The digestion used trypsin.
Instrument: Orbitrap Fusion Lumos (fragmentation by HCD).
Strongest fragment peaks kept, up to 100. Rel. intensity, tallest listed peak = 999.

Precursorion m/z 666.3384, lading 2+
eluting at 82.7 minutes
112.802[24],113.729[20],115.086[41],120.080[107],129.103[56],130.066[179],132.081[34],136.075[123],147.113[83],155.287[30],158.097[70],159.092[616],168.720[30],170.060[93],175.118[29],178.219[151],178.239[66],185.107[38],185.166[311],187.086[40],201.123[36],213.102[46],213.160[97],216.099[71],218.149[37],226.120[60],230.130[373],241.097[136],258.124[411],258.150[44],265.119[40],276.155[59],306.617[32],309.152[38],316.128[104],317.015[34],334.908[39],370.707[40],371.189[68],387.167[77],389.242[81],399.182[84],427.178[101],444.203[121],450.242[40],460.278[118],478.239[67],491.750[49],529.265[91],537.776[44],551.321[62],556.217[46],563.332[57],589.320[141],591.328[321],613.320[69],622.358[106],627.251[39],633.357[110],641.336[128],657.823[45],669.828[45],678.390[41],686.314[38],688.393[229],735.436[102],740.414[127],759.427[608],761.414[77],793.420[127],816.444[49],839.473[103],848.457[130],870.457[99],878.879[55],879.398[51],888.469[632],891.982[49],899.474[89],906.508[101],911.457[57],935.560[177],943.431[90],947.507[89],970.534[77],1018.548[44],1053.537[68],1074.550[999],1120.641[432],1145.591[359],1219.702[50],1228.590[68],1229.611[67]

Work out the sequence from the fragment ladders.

Precursor record: m/z 666.3384 | charge 2+ | neutral mass 1330.662 Da.

Stepping through the y ions from the C-terminus, beginning from water plus a proton (19.018):
y1 147.113: +128.095 = K
y2 276.155: +129.042 = E
y3 389.242: +113.087 = L/I
y4 460.278: +71.036 = A
y5 589.320: +129.042 = E
y6 688.393: +99.073 = V
y7 759.427: +71.034 = A
y8 888.469: +129.042 = E
y9 1074.550: +186.081 = W
y10 1145.591: +71.041 = A
Taking the last y ion from MH+ leaves 186.08 = W

b ions read from the N-terminal end; the starting point is a proton (1.007):
b2 258.124: +257.117 = possibly A + W, or E + Q (order not shown)
b3 444.203: +186.079 = W
b? 943.431: +499.228 = unidentified residues
How far from the last b ion to MH+ minus water? 370.23 = unidentified residues

The matched peptide reads WAWEAVEALEK and has a calculated mass of 1330.656 Da. Caveat: nothing in these steps tells L from I.

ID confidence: 0.99
Peak identities: {"129.103": "y1-18", "147.113": "y1", "159.092": "immonium W", "230.130": "a2", "258.124": "b2", "276.155": "y2", "316.128": "int(WE)", "387.167": "int(AWE)", "389.242": "y3", "444.203": "b3", "460.278": "y4", "529.265": "y9-17^2+", "537.776": "y9^2+", "589.320": "y5", "657.823": "parent-17^2+", "688.393": "y6", "759.427": "y7", "870.457": "y8-18", "888.469": "y8", "943.431": "b8", "1074.550": "y9", "1145.591": "y10"}
Probable co-eluting peptide: LVGQSIIAYLQK (2+), giving b2 213.160, y4 551.321, y5 622.358, y6 735.436, y8 935.560, y10 1120.641, y11 1219.702